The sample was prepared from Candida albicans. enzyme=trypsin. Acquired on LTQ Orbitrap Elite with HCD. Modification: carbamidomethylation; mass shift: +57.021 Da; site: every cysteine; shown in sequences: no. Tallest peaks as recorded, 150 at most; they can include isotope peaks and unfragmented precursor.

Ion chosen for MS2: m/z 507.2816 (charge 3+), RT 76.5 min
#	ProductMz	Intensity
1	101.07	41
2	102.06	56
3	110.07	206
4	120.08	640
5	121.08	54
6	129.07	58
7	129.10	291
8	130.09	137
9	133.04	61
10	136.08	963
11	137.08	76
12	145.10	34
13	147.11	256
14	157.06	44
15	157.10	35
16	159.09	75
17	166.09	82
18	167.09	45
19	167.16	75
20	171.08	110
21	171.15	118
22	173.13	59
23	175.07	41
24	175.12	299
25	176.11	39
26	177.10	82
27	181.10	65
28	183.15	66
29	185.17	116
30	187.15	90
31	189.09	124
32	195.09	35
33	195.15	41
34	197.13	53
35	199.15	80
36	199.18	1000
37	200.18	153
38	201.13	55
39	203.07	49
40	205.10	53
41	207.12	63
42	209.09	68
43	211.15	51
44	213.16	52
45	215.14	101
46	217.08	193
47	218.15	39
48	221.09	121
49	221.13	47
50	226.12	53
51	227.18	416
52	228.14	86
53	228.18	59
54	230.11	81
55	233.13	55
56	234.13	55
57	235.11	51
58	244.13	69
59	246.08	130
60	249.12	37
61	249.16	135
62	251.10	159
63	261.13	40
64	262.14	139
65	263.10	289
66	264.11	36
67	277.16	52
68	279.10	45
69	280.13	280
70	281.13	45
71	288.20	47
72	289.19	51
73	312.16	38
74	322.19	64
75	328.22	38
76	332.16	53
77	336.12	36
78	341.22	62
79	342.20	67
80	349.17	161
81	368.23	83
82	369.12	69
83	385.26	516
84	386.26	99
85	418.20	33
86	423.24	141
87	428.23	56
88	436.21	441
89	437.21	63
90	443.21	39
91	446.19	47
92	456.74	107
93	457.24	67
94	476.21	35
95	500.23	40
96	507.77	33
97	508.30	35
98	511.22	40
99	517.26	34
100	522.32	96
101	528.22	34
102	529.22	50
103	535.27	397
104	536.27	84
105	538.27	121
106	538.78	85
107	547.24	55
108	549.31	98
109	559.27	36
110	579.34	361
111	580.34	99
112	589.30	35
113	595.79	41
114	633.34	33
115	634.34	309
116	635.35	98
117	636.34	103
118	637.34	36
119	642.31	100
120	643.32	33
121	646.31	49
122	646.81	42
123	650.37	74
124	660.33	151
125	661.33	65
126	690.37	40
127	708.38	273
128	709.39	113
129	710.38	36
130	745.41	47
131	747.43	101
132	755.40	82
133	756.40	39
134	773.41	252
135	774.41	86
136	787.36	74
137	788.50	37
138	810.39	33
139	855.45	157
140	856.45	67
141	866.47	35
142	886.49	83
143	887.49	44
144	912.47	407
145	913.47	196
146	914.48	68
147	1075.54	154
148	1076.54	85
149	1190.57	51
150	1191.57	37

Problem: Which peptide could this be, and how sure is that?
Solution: SDDKTLLIVVSSDK
Reliability: 0.99

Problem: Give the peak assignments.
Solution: 129.10 (y1-H2O) | 130.09 (y1-NH3) | 147.11 (y1) | 166.09 (y3-H2O 2+) | 175.07 (a2) | 203.07 (b2) | 244.13 (y2-H2O) | 262.14 (y2) | 349.17 (y3) | 418.20 (y4-H2O) | 436.21 (y4) | 446.19 (b4) | 517.26 (y5-H2O) | 535.27 (y5) | 547.24 (b5) | 634.34 (y6) | 635.35 (y6 13C) | 642.31 (b6-H2O) | 660.33 (b6) | 661.33 (b6 13C) | 708.38 (y13-NH3 2+) | 745.41 (a7) | 747.43 (y7) | 755.40 (b7-H2O) | 756.40 (b7-H2O 13C) | 773.41 (b7) | 774.41 (b7 13C) | 886.49 (b8) | 887.49 (b8 13C)
Likely co-fragmented peptide: ILTDYGFEGHPLR, 3+, precursor 506.60. Ions: 175.12 (y1) | 227.18 (b2) | 288.20 (y2) | 328.22 (b3) | 385.26 (y3) | 522.32 (y4) | 579.34 (y5) | 855.45 (y7) | 912.47 (y8) | 1075.54 (y9) | 1190.57 (y10)